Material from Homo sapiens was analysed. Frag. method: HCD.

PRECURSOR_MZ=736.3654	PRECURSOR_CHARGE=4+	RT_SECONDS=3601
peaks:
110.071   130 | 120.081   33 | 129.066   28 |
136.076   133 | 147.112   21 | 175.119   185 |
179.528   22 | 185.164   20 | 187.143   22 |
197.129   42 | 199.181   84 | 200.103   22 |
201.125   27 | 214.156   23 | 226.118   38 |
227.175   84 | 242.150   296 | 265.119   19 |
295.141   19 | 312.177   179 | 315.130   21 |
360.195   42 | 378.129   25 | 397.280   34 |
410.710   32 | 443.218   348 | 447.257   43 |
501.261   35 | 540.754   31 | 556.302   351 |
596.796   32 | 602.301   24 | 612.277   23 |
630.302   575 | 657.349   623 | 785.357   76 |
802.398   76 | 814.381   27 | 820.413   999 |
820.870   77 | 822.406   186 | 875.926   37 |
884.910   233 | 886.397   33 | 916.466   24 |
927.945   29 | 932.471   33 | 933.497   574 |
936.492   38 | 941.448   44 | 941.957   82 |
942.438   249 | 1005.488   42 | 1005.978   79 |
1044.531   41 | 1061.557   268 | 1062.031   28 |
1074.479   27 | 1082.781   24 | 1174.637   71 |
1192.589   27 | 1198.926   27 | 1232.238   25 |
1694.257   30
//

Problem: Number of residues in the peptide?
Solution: Residues: 24.

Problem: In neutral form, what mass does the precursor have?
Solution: From (m/z − 1.00728) × 4 we get 2941.432 Da.

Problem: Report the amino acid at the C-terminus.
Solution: R (arginine).

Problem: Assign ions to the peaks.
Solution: 175.119 [y1], 312.177 [y2], 443.218 [y3], 556.302 [y4], 657.349 [y5], 820.413 [y6], 410.710 [y6²⁺], 933.497 [y7], 1061.557 [y8], 1174.637 [y9], 802.398 [y13²⁺], 875.926 [y14²⁺], 932.471 [y15²⁺], 501.261 [b4], 630.302 [b5], 814.381 [b7], 942.438 [b8], 1192.589 [b10], 596.796 [b10²⁺], 785.357 [b13²⁺], 820.870 [b14²⁺], 884.910 [b15²⁺], 941.448 [b16²⁺], 1005.488 [b17²⁺], 916.466 [y7-NH3], 1044.531 [y8-NH3], 200.103 [AQ internal], 214.156 [QL-CO internal], 242.150 [QL internal], 265.119 [YT internal], 315.130 [DAQ internal], 378.129 [FDD internal], 110.071 [immonium H], 120.081 [immonium F], 136.076 [immonium Y], 941.957 [b16²⁺ iso1]

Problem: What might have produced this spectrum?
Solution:
1. RNMVEPSQHIFDDAQLQIYTLMHR (high, 99%)

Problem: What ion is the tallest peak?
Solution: The ion at m/z 820.413 is y6, corresponding to the last 6 residues (YTLMHR), charge 1+.

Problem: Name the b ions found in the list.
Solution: b4, b5, b7, b8, b10, b13, b14, b15, b16 and b17.